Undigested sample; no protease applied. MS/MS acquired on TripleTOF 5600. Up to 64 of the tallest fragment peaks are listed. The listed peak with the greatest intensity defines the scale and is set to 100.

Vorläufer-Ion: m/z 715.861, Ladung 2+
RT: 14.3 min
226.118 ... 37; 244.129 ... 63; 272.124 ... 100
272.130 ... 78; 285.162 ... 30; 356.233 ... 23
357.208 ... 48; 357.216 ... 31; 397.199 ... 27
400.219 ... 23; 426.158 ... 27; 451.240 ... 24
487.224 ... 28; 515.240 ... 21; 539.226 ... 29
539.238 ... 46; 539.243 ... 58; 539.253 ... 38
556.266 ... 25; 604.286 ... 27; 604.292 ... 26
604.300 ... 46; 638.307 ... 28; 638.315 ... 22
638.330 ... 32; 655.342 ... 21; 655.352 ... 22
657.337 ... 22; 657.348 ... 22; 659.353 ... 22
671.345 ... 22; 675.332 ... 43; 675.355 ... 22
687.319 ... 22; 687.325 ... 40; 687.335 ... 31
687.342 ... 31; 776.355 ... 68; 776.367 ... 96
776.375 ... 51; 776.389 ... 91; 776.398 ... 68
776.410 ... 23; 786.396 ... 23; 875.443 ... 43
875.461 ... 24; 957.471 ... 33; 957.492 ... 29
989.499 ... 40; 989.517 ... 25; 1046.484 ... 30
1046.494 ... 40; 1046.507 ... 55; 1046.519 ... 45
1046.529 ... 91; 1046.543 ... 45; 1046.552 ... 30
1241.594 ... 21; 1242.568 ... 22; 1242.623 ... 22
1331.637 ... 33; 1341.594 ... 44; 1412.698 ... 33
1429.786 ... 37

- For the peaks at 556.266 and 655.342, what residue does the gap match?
  A difference of 99.076 is observed; it matches valine (V), residue mass 99.068.

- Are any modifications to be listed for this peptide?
  No, none to report.

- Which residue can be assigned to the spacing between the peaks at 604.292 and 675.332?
  A gap of 71.040 fits alanine (A), residue mass 71.037.

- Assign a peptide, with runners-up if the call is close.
  VGDLGNVTADKDGVA
Estimated probability: 0.99
Other contenders: none in contention

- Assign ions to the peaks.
  y6 604.292, y7 675.332, y8 776.375, y9 875.443, y10 989.499, y11 1046.507, y14 1331.637, b3 272.124, b6 556.266, b7 655.342, b14 2+ 671.345, y11-NH3 2+ 515.240, b6-NH3 539.243, b7-NH3 638.315, a3 244.129, internal KDGV 400.219

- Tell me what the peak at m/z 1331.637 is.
  For m/z 1331.637, the assignment is y14: the last 14 residues (GDLGNVTADKDGVA), charge 1+.

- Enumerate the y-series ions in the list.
  y6, y7, y8, y9, y10, y11 and y14.

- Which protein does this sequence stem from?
  Superoxide dismutase [Cu-Zn] (SOD1, P00441), residues 82 to 96.